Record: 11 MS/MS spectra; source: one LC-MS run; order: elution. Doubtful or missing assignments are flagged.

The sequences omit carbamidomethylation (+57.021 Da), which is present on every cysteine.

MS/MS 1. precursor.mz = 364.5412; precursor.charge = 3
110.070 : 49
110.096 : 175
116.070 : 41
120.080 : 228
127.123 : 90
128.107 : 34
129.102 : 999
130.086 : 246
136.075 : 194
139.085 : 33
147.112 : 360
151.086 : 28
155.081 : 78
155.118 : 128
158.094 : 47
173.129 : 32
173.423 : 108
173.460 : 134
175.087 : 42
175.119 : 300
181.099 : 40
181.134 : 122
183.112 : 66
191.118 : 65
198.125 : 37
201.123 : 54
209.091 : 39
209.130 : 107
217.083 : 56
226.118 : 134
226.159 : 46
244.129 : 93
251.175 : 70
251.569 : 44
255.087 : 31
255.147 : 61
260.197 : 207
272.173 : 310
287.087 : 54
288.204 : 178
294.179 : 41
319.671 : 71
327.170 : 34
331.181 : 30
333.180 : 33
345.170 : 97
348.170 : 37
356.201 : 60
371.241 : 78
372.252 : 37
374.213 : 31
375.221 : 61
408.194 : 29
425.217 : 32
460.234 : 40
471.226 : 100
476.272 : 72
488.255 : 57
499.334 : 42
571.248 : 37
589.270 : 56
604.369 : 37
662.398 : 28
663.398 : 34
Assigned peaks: no ion series assigned
Top candidate: no peptide assigned

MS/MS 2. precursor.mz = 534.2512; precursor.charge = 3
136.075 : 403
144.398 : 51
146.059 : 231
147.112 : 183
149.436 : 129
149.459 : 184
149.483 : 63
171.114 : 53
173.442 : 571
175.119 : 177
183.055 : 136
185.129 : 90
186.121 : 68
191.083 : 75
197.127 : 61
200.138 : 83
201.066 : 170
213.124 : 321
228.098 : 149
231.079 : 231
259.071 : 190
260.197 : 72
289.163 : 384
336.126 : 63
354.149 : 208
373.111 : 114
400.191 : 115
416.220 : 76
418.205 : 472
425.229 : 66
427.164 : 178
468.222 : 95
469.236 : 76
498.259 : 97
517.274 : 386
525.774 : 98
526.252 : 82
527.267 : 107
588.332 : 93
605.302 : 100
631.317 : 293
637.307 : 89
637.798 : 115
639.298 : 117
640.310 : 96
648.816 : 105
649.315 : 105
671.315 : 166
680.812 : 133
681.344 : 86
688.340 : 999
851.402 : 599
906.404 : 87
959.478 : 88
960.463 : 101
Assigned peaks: no ion series assigned
Top candidate: unassigned

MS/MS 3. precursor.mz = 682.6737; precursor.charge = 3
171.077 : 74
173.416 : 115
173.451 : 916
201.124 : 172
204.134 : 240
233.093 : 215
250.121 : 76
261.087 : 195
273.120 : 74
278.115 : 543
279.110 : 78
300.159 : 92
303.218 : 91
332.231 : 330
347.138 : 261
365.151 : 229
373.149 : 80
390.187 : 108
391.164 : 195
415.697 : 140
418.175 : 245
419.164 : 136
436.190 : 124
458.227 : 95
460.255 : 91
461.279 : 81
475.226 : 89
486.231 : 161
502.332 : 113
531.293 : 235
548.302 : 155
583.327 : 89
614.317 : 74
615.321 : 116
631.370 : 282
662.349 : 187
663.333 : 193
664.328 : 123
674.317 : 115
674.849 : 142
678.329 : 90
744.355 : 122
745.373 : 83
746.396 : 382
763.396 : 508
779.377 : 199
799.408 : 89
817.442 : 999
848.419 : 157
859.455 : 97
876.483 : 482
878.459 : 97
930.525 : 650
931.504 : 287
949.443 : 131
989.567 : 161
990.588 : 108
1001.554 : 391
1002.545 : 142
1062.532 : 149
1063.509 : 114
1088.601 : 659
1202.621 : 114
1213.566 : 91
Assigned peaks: no ion series assigned
Top candidate: no peptide assigned
Several fragments fit a peptide of similar m/z: YNSAIADEGLKGK, charge 2, m/z 683.35; its peaks: 204.134: y2; 278.115: b2; 332.231: y3; 502.332: y5; 817.442: y8; 930.525: y9; 1088.601: y11

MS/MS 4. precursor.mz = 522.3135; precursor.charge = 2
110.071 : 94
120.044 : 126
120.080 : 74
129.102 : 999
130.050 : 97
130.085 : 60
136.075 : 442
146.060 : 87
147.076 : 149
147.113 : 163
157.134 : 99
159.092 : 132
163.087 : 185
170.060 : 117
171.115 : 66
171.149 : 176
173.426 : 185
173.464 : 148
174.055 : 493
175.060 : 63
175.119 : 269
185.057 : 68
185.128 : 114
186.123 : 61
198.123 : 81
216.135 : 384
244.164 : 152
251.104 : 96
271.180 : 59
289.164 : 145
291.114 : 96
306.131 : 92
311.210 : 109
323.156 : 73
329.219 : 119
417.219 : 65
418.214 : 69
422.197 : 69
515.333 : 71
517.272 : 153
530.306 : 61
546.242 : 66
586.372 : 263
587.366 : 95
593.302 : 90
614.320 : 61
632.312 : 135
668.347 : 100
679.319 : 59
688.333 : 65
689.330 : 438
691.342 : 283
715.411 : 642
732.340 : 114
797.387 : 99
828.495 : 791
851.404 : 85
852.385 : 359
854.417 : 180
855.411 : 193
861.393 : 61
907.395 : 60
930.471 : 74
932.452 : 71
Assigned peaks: 175.119: y1; 515.333: y4; 586.372: y5; 715.411: y6; 828.495: y7; 216.135: b2; 329.219: b3; 271.180: y2-NH3; 198.123: b2-H2O; 311.210: b3-H2O
Top candidate: SKIEANILR
Estimated confidence: highly likely, 85%
Also possible: anything else (less likely, 15%)
Theoretical neutral mass: 1042.6135 Da
Bonds covered: 5 of 8
Source protein: S-methyl-5-thioribose kinase (mtnK, D5RDB2)

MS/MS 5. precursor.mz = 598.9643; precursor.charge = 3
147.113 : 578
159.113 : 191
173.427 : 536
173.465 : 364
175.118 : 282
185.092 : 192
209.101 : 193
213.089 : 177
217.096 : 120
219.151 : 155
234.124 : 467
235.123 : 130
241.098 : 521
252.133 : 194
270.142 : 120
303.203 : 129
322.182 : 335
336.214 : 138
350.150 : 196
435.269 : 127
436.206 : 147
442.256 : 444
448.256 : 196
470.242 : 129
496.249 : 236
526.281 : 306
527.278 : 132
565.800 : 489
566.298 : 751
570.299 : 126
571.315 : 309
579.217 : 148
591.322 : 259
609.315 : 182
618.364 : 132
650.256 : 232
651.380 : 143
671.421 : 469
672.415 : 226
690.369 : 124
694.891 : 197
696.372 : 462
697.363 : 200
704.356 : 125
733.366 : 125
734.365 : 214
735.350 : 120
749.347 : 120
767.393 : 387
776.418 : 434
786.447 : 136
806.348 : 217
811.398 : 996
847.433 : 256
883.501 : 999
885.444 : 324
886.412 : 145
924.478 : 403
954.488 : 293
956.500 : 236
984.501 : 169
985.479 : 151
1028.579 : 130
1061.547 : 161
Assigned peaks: 175.118: y1; 322.182: y2; 496.249: y4; 696.372: y6; 811.398: y7; 924.478: y8; 1061.547: y9; 767.393: y13++; 436.206: b7++; 984.501: b8; 591.322: y5-H2O; 234.124: a2; 956.500: a8
Top candidate: NFKDTQHIDSLSSFR
Estimated confidence: almost certain, 99%
Theoretical neutral mass: 1793.8697 Da
Bonds covered: 8 of 14
Source protein: Fic family protein (HMPREF0397_1493, D5RE58)

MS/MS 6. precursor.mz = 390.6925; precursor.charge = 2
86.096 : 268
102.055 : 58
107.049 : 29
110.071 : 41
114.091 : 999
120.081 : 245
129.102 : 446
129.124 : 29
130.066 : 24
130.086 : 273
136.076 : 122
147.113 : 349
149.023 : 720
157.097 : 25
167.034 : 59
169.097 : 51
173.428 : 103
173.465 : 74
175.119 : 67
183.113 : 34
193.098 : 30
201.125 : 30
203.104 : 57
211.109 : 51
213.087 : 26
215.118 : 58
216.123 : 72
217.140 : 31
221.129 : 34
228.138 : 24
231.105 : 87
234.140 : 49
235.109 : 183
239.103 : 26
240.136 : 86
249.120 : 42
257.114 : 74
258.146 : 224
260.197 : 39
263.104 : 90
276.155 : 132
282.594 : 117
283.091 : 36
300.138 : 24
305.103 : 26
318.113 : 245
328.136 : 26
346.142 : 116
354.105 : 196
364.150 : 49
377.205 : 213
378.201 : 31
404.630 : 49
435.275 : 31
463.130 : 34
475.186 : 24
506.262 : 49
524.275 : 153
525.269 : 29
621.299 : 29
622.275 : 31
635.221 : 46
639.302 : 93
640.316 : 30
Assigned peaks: no ion series assigned
Top candidate: unknown

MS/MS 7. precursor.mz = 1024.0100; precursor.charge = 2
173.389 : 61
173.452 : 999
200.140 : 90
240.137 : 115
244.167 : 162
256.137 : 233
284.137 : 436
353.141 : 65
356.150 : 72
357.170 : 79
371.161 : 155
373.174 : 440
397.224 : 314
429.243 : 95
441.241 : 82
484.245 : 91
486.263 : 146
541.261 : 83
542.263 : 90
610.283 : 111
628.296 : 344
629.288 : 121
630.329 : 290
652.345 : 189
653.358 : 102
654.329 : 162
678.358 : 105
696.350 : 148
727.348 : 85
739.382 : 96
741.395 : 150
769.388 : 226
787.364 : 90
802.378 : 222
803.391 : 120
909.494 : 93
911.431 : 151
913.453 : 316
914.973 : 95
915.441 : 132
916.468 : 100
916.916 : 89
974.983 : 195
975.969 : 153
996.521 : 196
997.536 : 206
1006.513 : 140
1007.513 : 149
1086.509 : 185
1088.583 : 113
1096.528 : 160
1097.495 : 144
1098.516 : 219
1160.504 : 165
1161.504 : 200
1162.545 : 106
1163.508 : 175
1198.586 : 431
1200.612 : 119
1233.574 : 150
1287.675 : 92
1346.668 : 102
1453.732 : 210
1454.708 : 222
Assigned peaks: 244.167: y2; 429.243: y4; 1086.509: y11; 1233.574: y12; 1346.668: y13; 200.140: b2; 915.441: y18-H2O++; 484.245: b5-NH3
Top candidate: AKEATEALFGSGNNLDNAPK
Estimated confidence: more likely than not, 75%
Also possible: anything else (less likely, 25%)

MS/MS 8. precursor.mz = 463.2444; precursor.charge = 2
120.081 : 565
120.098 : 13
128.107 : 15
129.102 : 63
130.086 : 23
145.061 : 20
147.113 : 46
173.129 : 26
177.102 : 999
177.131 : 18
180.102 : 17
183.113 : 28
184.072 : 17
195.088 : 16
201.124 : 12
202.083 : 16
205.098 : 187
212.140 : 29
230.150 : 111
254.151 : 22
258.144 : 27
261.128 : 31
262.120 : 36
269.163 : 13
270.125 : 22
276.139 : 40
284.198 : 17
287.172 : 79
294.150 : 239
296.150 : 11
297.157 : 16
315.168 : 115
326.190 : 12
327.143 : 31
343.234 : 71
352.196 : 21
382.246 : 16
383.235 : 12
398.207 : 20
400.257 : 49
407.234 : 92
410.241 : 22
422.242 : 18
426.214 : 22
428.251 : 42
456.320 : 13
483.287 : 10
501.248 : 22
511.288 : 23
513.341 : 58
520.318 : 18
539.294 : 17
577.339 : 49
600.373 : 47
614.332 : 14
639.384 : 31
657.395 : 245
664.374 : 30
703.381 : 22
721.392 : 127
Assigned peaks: 147.113: y1; 294.150: y2; 407.234: y3; 520.318: y4; 577.339: y5; 664.374: y6; 721.392: y7; 205.098: b2; 262.120: b3; 129.102: y1-H2O; 130.086: y1-NH3; 230.150: y2-CH4SO; 276.139: y2-H2O; 343.234: y3-CH4SO; 456.320: y4-CH4SO; 513.341: y5-CH4SO; 600.373: y6-CH4SO; 657.395: y7-CH4SO; 703.381: y7-H2O; 352.196: y7-H2O++; 501.248: b6-H2O; 614.332: b7-H2O; 177.102: a2; 145.061: internal-GS; 184.072: internal-GSG-H2O; 202.083: internal-GSG; 258.144: internal-SGL; 261.128: internal-IM(ox); 284.198: internal-GLI; 315.168: internal-GSGL; 120.081: immonium F
Top candidate: GFGSGLIM(ox)K
Estimated confidence: almost certain, 99%
Theoretical neutral mass: 924.4739 Da
Bonds covered: 7 of 8
Source protein: Protein RecA (recA, Q8RFY0)

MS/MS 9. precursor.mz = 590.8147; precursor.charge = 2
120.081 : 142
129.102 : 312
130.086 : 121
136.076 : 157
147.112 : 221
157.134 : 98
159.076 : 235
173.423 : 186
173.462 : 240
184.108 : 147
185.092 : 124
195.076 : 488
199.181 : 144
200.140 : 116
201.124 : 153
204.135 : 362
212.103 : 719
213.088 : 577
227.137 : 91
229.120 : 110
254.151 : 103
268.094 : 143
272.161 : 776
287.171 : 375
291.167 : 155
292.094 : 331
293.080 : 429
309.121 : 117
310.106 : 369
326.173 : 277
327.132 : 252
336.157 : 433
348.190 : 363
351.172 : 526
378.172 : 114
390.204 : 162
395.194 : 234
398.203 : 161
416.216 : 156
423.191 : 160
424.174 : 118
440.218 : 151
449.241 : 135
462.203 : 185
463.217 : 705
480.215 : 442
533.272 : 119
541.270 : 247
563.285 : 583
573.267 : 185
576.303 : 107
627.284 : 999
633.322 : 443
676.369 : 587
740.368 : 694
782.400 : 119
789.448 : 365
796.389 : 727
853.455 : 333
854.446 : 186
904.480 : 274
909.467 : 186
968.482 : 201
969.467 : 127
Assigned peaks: no ion series assigned
Top candidate: no confident match

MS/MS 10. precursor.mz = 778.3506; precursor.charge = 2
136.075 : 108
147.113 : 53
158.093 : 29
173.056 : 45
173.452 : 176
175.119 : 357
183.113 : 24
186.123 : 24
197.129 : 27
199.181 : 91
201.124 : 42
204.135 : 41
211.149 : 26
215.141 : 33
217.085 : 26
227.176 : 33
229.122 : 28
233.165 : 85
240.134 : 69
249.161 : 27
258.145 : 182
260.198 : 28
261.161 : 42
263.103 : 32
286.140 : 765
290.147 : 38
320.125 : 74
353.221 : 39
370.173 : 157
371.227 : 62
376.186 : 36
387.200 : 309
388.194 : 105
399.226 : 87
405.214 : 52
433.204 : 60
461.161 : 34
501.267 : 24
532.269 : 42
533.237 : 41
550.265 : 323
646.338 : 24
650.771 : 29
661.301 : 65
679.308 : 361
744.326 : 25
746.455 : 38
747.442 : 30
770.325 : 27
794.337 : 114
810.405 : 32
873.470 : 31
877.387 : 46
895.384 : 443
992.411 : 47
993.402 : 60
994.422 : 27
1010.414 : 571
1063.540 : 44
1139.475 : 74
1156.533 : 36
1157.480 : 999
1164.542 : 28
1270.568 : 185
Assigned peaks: no ion series assigned
Top candidate: no peptide assigned

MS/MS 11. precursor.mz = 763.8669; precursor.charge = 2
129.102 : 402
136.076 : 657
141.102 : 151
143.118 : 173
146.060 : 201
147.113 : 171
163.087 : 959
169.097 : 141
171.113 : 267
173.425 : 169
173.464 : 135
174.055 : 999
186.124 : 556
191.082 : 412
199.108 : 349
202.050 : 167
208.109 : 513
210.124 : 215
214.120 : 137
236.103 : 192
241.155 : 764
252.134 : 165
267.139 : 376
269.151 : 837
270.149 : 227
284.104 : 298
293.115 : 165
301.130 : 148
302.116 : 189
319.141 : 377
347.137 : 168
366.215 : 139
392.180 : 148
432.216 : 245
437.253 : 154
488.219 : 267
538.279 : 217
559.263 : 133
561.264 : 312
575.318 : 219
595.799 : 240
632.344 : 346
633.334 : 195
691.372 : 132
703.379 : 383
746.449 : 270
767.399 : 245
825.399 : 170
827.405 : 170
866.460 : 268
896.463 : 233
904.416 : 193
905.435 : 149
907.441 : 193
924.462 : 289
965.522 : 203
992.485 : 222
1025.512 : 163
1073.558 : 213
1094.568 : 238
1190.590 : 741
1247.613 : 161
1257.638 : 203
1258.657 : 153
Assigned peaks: no ion series assigned
Top candidate: none found

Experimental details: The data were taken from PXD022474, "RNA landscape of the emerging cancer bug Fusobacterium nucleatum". The biological material was derived from Fusobacterium nucleatum subsp. nucleatum ATCC 23726. Digestion: trypsin. Precursors were fragmented using HCD; instrument: Orbitrap Fusion.